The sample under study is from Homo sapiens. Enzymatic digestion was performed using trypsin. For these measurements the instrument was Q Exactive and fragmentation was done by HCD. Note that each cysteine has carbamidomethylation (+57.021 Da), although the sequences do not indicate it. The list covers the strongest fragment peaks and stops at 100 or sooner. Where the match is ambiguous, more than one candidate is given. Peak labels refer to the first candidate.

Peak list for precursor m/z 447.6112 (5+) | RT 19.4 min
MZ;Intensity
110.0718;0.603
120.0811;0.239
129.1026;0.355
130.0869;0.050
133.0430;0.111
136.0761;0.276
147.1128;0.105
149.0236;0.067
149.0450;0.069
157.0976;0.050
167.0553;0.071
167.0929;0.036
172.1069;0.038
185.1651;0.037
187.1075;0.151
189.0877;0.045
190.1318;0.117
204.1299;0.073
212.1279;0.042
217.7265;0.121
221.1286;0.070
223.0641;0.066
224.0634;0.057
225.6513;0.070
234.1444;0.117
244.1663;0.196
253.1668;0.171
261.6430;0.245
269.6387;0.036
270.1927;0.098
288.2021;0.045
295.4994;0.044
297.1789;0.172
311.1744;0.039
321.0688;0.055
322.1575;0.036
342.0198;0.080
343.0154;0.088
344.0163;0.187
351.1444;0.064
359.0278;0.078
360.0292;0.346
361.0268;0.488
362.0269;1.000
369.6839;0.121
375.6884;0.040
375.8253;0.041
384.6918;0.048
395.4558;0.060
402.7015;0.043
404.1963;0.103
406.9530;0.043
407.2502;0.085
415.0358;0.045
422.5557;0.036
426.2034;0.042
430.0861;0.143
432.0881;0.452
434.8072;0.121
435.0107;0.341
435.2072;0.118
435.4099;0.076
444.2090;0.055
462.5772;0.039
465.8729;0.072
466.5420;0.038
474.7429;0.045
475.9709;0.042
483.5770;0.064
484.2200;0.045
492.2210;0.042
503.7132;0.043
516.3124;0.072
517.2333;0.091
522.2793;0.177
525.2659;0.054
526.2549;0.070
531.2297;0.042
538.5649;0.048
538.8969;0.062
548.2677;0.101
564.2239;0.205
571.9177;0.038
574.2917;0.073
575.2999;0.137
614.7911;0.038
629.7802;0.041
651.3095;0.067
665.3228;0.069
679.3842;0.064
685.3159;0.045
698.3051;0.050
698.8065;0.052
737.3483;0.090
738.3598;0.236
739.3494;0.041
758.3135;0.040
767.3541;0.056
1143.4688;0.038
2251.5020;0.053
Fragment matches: 147.1128 (y1 +K), 244.1663 (y2 +P), 404.1963 (y3 +C), 564.2239 (y4 +C), 351.1444 (y5++ +H), 758.3135 (y6 +G), 503.7132 (y8++ +TF), 629.7802 (y10++ +VH[+15.9949]), 698.3051 (y11++ +H), 465.8729 (y11+++), 538.5649 (y13+++ +M[+15.9949]A), 270.1927 (b2 +LR), 407.2502 (b3 +H), 204.1299 (b3++), 522.2793 (b4 +D), 261.6430 (b4++), 311.1744 (b5++ +V), 384.6918 (b6++ +M[+15.9949]), 665.3228 (b11++), 129.1026 (y1-H2O), 130.0869 (y1-NH3), 253.1668 (b2-NH3), 375.6884 (b6-H2O++), 434.8072 (parent-CH4SO^5), 444.2090 (parent-NH3^5), 110.0718 (imm(H)), 120.0811 (imm(F)), 133.0430 (imm(C(cam))), 538.8969 (y13+++ 13C), 698.8065 (y11++ 13C)
First choice: LRHDVM[+15.9949]AHVH[+15.9949]TFGHCCPK
Est. probability: 0.50
Runners-up: LRHDVM[+15.9949]AH[+15.9949]VHTFGHCCPK (0.20); another sequence or form (0.30)